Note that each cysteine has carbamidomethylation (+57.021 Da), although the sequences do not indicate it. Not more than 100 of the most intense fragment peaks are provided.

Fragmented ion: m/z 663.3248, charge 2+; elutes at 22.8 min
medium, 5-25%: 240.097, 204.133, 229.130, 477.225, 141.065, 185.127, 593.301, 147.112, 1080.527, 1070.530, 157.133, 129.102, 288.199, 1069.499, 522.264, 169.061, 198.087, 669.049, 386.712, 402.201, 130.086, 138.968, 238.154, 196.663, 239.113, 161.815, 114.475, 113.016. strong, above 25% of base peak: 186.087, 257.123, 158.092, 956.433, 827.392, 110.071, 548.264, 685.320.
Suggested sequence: NAAIEAAHAGDTGK
Est. probability: 99%
Close rivals: none close
PTMs: none | Chemical formula: C54H88N18O21 | Matched intensity: 79% | Backbone bonds with an ion: 9 of 13 | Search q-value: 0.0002
Peak labels:
147.112 → y1
204.133 → y2
477.225 → y5
548.264 → y6
685.320 → y7
827.392 → y9
956.433 → y10
186.087 → b2
257.123 → b3
129.102 → y1-H2O
130.086 → y1-NH3
402.201 → y4-H2O
169.061 → b2-NH3
239.113 → b3-H2O
240.097 → b3-NH3
158.092 → a2
229.130 → a3
157.133 → internal AI-CO
185.127 → internal AI
110.071 → imm H

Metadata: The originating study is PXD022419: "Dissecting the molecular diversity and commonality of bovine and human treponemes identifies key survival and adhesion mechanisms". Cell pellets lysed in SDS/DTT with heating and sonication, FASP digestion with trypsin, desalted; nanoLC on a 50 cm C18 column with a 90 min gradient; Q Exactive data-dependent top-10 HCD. Sample conditions: material: cell pellet. Protease used: trypsin. Data acquired on Q Exactive.